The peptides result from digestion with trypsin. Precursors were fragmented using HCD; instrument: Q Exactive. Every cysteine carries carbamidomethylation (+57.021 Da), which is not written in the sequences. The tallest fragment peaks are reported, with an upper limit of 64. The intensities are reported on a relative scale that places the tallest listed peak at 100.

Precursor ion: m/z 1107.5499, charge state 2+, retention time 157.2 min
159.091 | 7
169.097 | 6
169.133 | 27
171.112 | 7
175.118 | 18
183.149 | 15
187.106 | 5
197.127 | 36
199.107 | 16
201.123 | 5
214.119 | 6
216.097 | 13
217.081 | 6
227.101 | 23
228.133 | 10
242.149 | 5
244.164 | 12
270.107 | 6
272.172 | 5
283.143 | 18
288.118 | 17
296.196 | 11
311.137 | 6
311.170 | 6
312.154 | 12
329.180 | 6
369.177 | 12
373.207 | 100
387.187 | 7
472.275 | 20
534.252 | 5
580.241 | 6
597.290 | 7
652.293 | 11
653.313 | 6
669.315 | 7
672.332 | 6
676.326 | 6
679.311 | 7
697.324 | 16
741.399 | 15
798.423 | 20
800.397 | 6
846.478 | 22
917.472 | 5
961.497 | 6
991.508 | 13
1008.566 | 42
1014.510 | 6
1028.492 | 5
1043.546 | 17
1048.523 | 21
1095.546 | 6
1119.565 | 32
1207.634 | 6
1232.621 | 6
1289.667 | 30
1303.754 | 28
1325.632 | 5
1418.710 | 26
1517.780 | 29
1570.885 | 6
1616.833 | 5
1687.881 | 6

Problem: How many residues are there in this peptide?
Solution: The peptide is 21 residues long.

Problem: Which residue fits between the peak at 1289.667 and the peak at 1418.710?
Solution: gap=129.043; residue=glutamate (E); residue mass=129.043

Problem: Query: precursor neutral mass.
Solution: 2213.085 Da. Working: subtract the proton mass 1.00728 from the m/z, then multiply by 2.

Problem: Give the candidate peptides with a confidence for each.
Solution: YFSEAVVEGLASDGGLFVPEK
Probability: 99%
Lower-ranked matches: none

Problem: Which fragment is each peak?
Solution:
  373.207 y3
  197.127 int(VP)
  1119.565 y11
  1289.667 y13
  1517.780 y15
  169.133 int(VP-CO)
  1418.710 y14
  227.101 int(PE)
  846.478 y8
  1048.523 y10
  472.275 y4
  283.143 a2
  288.118 int(SEA)
  697.324 b6
  199.107 int(PE-CO)
  228.133 int(GGL)
  679.311 b6-H2O
  387.187 int(SEAV)
  171.112 int(AV)
  270.107 int(SEA-H2O)
  961.497 y9
  329.180 int(GLAS)
  217.081 int(SE)
  580.241 b5-H2O
  311.137 b2
  1687.881 y17
  1616.833 y16
  242.149 int(GLA)

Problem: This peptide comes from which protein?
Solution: Threonine synthase-like 1 (Thnsl1, Q8BH55), residues 250 to 270.

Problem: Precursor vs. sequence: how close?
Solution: m/z calculated: 1107.5519. Resulting error: -1.8 ppm.

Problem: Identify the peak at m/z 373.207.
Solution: The peak at m/z 373.207 is y3: the last 3 residues (PEK), charge 1+.

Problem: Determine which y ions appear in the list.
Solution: y3, y4, y8, y9, y10, y11, y13, y14, y15, y16 and y17.